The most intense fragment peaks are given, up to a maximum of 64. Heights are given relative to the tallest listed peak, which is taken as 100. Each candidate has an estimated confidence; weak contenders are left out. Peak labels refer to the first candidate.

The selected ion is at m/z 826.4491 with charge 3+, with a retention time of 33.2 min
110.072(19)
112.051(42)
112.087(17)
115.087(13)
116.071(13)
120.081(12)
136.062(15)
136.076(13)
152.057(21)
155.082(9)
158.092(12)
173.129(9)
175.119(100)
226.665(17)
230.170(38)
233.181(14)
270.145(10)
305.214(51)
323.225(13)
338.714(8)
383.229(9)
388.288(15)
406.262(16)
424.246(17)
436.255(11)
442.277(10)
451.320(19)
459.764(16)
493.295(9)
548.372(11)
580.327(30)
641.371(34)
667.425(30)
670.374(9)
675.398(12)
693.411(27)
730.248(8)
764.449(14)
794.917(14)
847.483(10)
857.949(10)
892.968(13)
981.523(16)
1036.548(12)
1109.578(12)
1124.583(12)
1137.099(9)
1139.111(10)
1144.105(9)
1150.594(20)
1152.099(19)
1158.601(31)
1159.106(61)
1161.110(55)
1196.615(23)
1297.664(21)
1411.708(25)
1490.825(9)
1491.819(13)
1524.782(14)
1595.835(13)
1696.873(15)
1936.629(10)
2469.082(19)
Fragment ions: 175.119 (y1 +R); 641.371 (y6); 892.968 (y19²⁺); 1036.548 (y22²⁺ +SSI); 406.262 (b1 +(tmtpro)-T); 493.295 (b2 +S); 580.327 (b3 +S); 693.411 (b4 +I); 764.449 (b5 +A); 158.092 (y1-NH3); 981.523 (y10-NH3); 1109.578 (y12-NH3); 1196.615 (y13-NH3); 1297.664 (y14-NH3); 1411.708 (y15-NH3); 1524.782 (y16-NH3); 1595.835 (y17-NH3); 1696.873 (y18-NH3); 675.398 (b4-H2O); 847.483 (b6-H2O); 112.087 (R-NH3 immonium); 305.214 (whole tag)
What it could be:
  (tmtpro)-TSSIATALNTSGAGGSRPAQAVR	0.90
Mods: a TMTpro tag on the N-terminus; Molecular formula: C96[13C]7H178N32[15N]2O36; Mass error: -2.6 ppm; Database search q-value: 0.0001; Order not fixed by the main ion series: T6-R17, P18-V22

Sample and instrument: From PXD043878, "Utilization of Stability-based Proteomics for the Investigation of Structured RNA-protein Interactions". The sample under study is from Homo sapiens. Sample details: strain: LNCaP; material: nuclear lysate. Enzyme: trypsin. Fragmentation by HCD; spectra measured on Orbitrap Exploris 480.